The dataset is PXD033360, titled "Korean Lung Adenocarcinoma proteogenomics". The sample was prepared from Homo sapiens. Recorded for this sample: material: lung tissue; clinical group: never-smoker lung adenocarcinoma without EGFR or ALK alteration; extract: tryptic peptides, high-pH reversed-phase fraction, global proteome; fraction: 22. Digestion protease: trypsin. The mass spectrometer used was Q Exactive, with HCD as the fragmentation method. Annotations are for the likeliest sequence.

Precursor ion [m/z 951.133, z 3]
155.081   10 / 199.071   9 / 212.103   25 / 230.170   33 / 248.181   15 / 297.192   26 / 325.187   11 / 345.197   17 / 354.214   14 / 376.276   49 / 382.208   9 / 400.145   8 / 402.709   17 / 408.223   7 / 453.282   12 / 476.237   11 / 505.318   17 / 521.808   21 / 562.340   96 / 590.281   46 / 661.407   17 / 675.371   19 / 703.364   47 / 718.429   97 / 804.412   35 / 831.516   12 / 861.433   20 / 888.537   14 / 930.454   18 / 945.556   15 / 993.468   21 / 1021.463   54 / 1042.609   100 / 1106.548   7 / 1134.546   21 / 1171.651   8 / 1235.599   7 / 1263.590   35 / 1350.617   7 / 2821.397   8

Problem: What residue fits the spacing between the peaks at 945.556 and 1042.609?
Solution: gap=97.053; residue=proline (P); residue mass=97.053

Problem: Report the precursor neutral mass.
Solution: (m/z − 1.00728) × 3 = 2850.377 Da.

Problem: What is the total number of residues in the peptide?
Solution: Peptide length = 24 residues.

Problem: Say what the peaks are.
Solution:
376.276	y1 +K(tmt)
505.318	y2 +E
562.340	y3 +G
661.407	y4 +V
718.429	y5 +G
831.516	y6 +I
888.537	y7 +G
945.556	y8 +G
1042.609	y9 +P
521.808	y9^2
1171.651	y10 +E
345.197	b1 +(tmt)-D
476.237	b2 +M
590.281	b3 +N
703.364	b4 +L
804.412	b5 +T
861.433	b6 +G
1021.463	b7 +C(cam)
1134.546	b8 +L
1263.590	b9 +E
1350.617	b10 +S
675.371	a4
993.468	a7
1106.548	a8
1235.599	a9
155.081	int. PG
212.103	int. PGG
325.187	int. PGGI
382.208	int. PGGIG
230.170	cleaved tag

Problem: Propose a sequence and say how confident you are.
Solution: (tmt)-DMNLTGC(cam)LESGGSEEPGGIGVGEK(tmt) - confident

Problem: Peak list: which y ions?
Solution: y1, y2, y3, y4, y5, y6, y7, y8, y9 and y10.

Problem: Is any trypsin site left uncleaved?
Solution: None.

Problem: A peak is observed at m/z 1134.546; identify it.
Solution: At m/z 1134.546 the ion is b8, which denotes the first 8 residues (DMNLTGCL), charge 1+.